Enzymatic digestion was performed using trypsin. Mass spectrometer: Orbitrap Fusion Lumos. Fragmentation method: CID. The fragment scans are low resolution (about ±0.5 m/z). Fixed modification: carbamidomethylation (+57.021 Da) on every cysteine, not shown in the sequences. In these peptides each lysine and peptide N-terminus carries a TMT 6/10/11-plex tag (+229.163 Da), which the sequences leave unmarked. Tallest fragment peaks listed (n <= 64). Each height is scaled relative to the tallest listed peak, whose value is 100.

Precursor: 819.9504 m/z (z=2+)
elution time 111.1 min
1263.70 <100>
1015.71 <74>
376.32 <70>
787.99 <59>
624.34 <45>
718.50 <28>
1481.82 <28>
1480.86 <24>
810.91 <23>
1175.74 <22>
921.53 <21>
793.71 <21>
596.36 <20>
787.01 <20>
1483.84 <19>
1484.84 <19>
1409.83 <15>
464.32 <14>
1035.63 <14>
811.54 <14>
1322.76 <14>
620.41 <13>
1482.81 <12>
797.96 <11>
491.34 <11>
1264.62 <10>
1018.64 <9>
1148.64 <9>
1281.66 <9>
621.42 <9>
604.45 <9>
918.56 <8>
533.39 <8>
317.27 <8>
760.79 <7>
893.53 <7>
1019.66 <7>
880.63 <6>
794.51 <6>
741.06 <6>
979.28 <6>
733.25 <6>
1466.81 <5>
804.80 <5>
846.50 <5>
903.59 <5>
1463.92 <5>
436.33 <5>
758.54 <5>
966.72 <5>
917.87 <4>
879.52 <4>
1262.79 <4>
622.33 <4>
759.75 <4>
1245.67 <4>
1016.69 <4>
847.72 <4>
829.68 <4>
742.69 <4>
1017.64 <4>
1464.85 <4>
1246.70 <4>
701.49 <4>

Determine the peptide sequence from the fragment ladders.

Precursor neutral mass is 1637.886 Da (m/z 819.9504, charge state 2+).

The y-ion series, read from the C-terminus, with a start of 19.018 (water plus a proton):
y1 376.32: +357.30 = K(+229.16)
y2 491.34: +115.02 = D
y3 604.45: +113.11 = L/I
y4 718.50: +114.05 = N
y6 918.56: +200.06 = a gap that fits A + E, or L/I + S, or T + V (order open)
y7 1015.71: +97.15 = P
y8 1175.74: +160.03 = C(+57.02)
y9 1322.76: +147.02 = F
The last y ion falls 316.13 short of MH+, which corresponds to S with the terminal +229.16

b-ion series, N-terminus onward, starting at 1.007 (a proton):
b1 317.27: +316.26 = S with the terminal +229.16
b2 464.32: +147.05 = F
b3 624.34: +160.02 = C(+57.02)
b 921.53: +297.19 = a gap that fits C(+57.02) + H (order open)
b 1035.63: +114.10 = N
b 1148.64: +113.01 = L/I
b 1263.70: +115.06 = D
The whole peptide (MH+ - H2O) lies 357.18 above the last b ion, matching K(+229.16)

Together the steps give SFCP[200.06 Da]NLDK, with each open stretch written as its mass. Read L as L or I.

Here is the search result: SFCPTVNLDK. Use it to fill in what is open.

200.06: TV, 200.116 by calculation
The peptide's calculated mass is 1637.885 Da.

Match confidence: 99%
Fragment ions: {"b1": 317.27, "y1": 376.32, "a2": 436.33, "b2": 464.32, "y2": 491.34, "a3": 596.36, "y3": 604.45, "b3": 624.34, "y4-17": 701.49, "y4": 718.50, "precursor-18^2": 810.91, "a6": 893.53, "b6-18": 903.59, "y6": 918.56, "b6": 921.53, "y7": 1015.71, "y7 isotope": 1016.69, "b7-17": 1018.64, "b7-17 isotope": 1019.66, "b7": 1035.63, "b8": 1148.64, "y8": 1175.74, "b9-18": 1245.67, "b9": 1263.70, "b9 isotope": 1264.62, "y9": 1322.76}